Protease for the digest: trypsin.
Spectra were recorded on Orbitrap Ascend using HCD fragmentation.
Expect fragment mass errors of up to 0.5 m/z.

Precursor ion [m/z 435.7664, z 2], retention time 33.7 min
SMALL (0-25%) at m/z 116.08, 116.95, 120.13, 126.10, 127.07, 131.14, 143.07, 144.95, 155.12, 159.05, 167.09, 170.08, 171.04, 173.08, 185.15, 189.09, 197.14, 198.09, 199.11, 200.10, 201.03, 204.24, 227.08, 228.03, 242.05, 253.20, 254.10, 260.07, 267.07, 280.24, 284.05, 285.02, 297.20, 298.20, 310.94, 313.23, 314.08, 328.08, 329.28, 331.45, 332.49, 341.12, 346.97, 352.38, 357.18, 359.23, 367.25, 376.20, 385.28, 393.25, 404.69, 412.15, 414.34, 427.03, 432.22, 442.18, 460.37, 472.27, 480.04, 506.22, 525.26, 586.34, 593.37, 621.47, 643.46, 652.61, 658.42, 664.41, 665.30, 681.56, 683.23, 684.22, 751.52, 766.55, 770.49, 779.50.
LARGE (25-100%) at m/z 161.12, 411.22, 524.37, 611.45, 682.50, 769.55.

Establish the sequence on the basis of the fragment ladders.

A neutral mass of 869.518 Da follows from the precursor at m/z 435.7664 with charge 2+.

y ions: C-terminus first, starting mass water plus a proton (19.018):
y(n) 185.15: +166.13 = a gap that this step does not resolve
y(n) 298.20: +113.05 = L/I
y(n) 411.22: +113.02 = L/I
y(n) 524.37: +113.15 = L/I
y(n) 611.45: +87.08 = S
y(n) 682.50: +71.05 = A
y(n) 769.55: +87.05 = S
Gap from the last y ion to MH+: 100.98 = T

So far the sequence reads TSASLLL{166.13}, with masses in place of the unread parts. L stands for leucine or isoleucine, which have the same mass.

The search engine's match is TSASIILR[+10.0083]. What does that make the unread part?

166.13: R[+10.0083], 166.109 by calculation
The peptide's calculated mass is 869.521 Da.

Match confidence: 0.99
Peak annotations: y6 (682.50), y5 (611.45), y7 (769.55), a2 (161.12), y3 (411.22), y4 (524.37), b2-H2O (171.04), y1 (185.15), b2 (189.09), y2 (298.20), b3-H2O (242.05), y2-H2O (280.24), y7-H2O (751.52), y6-H2O (664.41), b4-H2O (329.28), y3-H2O (393.25), y7(2+) (385.28), y5-H2O (593.37), y1-H2O (167.09), a7 (658.42), y4+i (525.26), y7+i (770.49), y6-H2O+i (665.30), y3+i (412.15)